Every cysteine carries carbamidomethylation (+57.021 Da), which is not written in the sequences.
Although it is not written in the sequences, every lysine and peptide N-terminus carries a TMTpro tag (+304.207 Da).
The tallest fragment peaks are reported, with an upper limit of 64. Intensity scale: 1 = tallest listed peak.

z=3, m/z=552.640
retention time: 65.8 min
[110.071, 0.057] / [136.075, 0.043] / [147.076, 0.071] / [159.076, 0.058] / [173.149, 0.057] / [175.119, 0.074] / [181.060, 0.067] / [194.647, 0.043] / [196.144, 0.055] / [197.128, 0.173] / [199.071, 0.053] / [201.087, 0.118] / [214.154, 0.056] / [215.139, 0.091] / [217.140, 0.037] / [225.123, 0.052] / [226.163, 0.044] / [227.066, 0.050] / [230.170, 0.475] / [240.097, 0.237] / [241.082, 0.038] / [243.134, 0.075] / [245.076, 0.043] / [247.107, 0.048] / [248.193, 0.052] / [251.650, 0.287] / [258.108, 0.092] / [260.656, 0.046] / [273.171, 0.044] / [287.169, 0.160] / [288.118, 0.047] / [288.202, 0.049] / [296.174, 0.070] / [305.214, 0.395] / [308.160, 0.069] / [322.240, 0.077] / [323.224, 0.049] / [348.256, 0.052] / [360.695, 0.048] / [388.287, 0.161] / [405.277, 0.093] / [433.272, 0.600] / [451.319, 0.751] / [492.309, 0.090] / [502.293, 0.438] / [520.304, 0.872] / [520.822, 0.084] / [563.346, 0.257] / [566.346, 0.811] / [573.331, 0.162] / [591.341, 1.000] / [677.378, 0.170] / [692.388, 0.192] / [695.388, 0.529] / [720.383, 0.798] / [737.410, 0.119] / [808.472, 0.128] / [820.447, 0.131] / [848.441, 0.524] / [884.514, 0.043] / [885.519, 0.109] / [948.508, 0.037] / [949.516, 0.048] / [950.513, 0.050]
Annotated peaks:
m/z 451.319: y1
m/z 226.163: y1(2+)
m/z 566.346: y2
m/z 695.388: y3
m/z 808.472: y4
m/z 433.272: b1
m/z 520.304: b2
m/z 591.341: b3
m/z 720.383: b4
m/z 848.441: b5
m/z 677.378: y3-H2O
m/z 502.293: b2-H2O
m/z 573.331: b3-H2O
m/z 405.277: a1
m/z 492.309: a2
m/z 563.346: a3
m/z 692.388: a4
m/z 820.447: a5
m/z 159.076: internal SA
m/z 201.087: internal AE
m/z 215.139: internal LE-CO
m/z 225.123: internal LE-H2O
m/z 227.066: internal ED-H2O
m/z 240.097: internal EQ-H2O
m/z 243.134: internal LE
m/z 245.076: internal ED
m/z 258.108: internal EQ
m/z 288.118: internal SAE
m/z 305.214: intact tag
Ranked matches:
1. QSAEQLEDK | 0.99
Modifications: only the fixed ones
Elemental formula: C58[13C]14H120N14[15N]4O25
Calculated monoisotopic mass: 1654.9023 Da
Share of listed intensity explained: 75%
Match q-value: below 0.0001

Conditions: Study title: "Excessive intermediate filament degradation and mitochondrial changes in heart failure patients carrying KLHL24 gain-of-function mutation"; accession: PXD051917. Organism of origin: Homo sapiens. Proteins were proteolysed with trypsin. Acquisition: HCD on Orbitrap Exploris 480.